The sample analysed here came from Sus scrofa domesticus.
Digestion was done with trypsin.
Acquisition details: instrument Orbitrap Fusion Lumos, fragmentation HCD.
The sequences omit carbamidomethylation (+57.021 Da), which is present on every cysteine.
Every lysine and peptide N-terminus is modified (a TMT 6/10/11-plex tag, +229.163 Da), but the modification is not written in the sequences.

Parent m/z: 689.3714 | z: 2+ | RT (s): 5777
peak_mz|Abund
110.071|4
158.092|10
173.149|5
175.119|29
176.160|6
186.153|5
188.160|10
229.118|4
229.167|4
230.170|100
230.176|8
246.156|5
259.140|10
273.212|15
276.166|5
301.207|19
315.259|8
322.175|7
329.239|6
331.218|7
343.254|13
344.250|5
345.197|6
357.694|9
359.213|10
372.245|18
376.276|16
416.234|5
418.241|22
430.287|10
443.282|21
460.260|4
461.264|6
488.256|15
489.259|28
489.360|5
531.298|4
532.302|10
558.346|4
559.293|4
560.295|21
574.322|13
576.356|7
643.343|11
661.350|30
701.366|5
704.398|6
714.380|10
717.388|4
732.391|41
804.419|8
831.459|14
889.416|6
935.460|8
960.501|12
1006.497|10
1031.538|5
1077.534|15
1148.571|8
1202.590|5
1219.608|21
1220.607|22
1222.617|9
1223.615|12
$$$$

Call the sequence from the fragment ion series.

The precursor ion at m/z 689.3714 carries charge 2+, so its neutral mass is 1376.728 Da.

y series, reading in from the C-terminus, initial value water plus a proton (19.018):
y1 175.119: +156.101 = R
y2 276.166: +101.047 = T
y4 418.241: +142.075 = tentatively A + A
y? 717.388: +299.147 = a gap that could be L/I + W
y? 804.419: +87.031 = S
y? 935.460: +131.041 = M
y? 1006.497: +71.037 = A
y? 1077.534: +71.037 = A
From the final y ion to the full peptide (MH+): 300.20 = A with the terminal +229.16

b series | from N-terminus | start H+ (1.007):
b1 301.207: +300.200 = A with the terminal +229.16
b2 372.245: +71.038 = A
b3 443.282: +71.037 = A
b4 574.322: +131.040 = M
b5 661.350: +87.028 = S
b6 732.391: +71.041 = A
b7 831.459: +99.068 = V
b8 960.501: +129.042 = E
b9 1031.538: +71.037 = A
Difference between MH+ less water and the last b ion: 328.19 = residues left unassigned

Given the precursor mass, the b ion at 1031.538 and the y ion at 276.166 break bonds that are 71.04 apart: A

Peptide matched to the spectrum: AAAMSAVEAATR, computed mass 1376.728 Da.

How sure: 99%
Ions assigned: y1 = 175.119, y2 = 276.166, y4 = 418.241, y7 = 717.388, y8 = 804.419, y9 = 935.460, y10 = 1006.497, y11 = 1077.534, b1 = 301.207, b2 = 372.245, b3 = 443.282, b4 = 574.322, b5 = 661.350, b6 = 732.391, b7 = 831.459, b8 = 960.501, b9 = 1031.538, y1-NH3 = 158.092, y2-NH3 = 259.140, b5-H2O = 643.343, b6-H2O = 714.380, a1 = 273.212, a2 = 344.250, a6 = 704.398, int VE = 229.118, whole tag = 230.170